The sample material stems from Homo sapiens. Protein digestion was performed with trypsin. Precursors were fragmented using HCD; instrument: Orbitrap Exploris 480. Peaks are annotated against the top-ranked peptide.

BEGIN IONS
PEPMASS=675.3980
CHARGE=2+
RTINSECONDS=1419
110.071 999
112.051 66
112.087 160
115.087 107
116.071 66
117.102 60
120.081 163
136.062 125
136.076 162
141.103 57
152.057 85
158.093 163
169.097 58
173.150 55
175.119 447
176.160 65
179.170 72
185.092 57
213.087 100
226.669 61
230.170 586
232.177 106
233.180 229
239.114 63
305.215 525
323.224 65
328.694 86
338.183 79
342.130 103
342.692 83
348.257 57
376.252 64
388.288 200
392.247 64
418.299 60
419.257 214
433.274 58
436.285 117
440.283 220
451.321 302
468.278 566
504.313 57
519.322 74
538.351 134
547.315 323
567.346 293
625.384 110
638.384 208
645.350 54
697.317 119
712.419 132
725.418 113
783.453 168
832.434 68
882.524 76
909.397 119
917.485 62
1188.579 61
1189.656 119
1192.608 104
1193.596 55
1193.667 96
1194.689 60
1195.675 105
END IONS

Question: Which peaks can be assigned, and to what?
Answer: {"b1": 468.278, "tag ion": 305.215, "y1": 451.321, "b2": 567.346, "a1": 440.283, "b3": 638.384, "y5": 783.453, "imm Y": 136.076, "y2": 538.351, "y4": 712.419, "b4": 725.418, "y3": 625.384, "y6": 882.524}

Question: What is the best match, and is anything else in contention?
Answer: (+304.21)-YVASSSK(+304.21) (almost certain)

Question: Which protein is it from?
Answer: Notchless protein homolog 1 (NLE1, Q9NVX2), residues 218 to 224.